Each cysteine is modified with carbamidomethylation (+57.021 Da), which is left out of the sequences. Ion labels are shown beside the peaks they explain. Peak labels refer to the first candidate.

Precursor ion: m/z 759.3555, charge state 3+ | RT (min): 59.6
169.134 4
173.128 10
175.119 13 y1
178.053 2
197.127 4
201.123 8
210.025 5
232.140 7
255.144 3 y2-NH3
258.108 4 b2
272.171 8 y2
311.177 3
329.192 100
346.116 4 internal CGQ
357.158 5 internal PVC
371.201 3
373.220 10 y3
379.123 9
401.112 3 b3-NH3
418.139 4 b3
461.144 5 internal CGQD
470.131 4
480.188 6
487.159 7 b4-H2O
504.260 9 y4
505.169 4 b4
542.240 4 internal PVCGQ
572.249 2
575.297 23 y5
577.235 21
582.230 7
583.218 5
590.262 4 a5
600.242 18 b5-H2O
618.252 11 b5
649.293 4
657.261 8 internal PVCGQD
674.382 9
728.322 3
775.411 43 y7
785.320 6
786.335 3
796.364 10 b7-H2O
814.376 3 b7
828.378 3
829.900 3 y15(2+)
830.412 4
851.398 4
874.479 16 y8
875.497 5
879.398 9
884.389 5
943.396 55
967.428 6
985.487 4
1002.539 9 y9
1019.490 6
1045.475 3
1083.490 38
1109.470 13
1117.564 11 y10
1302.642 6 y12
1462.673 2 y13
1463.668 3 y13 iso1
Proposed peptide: QECSIPVCGQDQVTVAMTPR
Estimated confidence: high
Error: +2.3 ppm | Bonds covered: 15 of 19 | Taxon: Homo sapiens

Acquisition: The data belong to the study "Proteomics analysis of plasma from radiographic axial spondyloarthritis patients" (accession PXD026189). organism=Homo sapiens. Plasma proteomics of biologic-naive axial spondyloarthritis patients before and during treatment with the TNF inhibitor adalimumab, sampled at baseline, day 3-5, week 2 and week 14. Patients were classified as responders or non-responders by ASAS20 at week 14 to find markers of treatment effect and response. Sample conditions: material: depleted plasma; treatment: adalimumab; clinical group: axial spondyloarthritis, non-responder. Cleaved with trypsin. Spectra from Q Exactive HF.